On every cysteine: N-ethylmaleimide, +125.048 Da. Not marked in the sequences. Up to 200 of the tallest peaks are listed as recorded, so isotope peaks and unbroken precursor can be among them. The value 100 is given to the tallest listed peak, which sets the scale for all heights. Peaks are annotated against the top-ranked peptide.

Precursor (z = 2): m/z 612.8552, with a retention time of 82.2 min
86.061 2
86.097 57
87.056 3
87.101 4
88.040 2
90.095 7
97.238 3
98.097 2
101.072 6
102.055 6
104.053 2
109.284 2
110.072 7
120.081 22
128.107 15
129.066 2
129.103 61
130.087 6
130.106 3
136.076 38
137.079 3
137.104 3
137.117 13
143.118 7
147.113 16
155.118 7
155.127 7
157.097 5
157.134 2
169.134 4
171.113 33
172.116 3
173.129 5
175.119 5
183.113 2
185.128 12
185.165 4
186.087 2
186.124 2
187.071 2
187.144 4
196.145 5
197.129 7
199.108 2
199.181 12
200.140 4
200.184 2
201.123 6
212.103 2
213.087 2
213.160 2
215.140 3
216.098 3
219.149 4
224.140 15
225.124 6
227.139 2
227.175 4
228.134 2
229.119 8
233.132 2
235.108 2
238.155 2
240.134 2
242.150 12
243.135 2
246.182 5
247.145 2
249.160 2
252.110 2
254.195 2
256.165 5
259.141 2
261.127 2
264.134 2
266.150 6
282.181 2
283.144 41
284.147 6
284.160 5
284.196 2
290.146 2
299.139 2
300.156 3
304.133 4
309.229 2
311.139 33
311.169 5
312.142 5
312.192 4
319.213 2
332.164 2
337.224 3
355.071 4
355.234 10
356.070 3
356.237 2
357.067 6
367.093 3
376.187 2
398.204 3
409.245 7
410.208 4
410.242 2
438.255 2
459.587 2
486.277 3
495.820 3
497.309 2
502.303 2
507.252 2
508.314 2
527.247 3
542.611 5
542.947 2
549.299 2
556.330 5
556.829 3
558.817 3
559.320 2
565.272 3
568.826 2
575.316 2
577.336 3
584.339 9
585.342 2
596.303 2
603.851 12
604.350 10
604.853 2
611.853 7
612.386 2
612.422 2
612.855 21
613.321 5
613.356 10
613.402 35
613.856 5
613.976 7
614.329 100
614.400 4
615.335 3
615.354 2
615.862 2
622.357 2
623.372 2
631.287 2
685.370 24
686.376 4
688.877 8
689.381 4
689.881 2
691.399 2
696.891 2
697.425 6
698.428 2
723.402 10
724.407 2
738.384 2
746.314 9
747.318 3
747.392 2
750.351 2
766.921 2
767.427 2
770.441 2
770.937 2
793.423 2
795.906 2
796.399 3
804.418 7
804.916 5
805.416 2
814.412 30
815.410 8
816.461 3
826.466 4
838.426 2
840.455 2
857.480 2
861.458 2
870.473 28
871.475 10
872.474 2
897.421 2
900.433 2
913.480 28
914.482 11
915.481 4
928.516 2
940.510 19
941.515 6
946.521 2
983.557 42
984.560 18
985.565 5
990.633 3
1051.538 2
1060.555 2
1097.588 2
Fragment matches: a1 86.061; imm(L/I) 86.097; imm(N) 87.056; imm(L/I) isotope 87.101; imm(F) 120.081; y1-H2O 129.103; y1-NH3 130.087; y1-H2O isotope 130.106; imm(Y) 136.076; imm(Y) isotope 137.079; y1 147.113; b2-H2O 224.140; b2-NH3 225.124; b2 242.150; y2 246.182; b3-H2O 337.224; b3 355.234; b3 isotope 356.237; y3 409.245; b4 502.303; y4 508.314; y9 2+ 556.330; y9 2+ isotope 556.829; p-H2O 2+ 603.851; p-H2O 2+ isotope 604.350; p-H2O 2+ 2nd isotope 604.853; p 2+ 612.855; p 2+ isotope 613.356; p 2+ 2nd isotope 613.856; y5 622.357; y6 723.402; y6 isotope 724.407; b7 816.461; y7 870.473; y7 isotope 871.475; y7 2nd isotope 872.474; y8 983.557; y8 isotope 984.560; y8 2nd isotope 985.565
Top candidate: [Acetyl]-AKLFTNVYVK
Conf.: fairly confident
Theoretical neutral mass: 1223.6914 Da | From protein: Polyadenylate-binding protein (pAbp, P21187) | Location: 179-188 | Organism: Drosophila melanogaster | Observed mass: 1223.696 Da | Residues the ladder does not order: none

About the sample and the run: Sample organism: Drosophila melanogaster. Experimental condition: strain: S2R+; material: cells; silac mix: Hakai knockdown (heavy) vs lacZ control knockdown (light), forward. Digestion enzyme: trypsin. Fragmentation: HCD; instrument: Q Exactive Plus.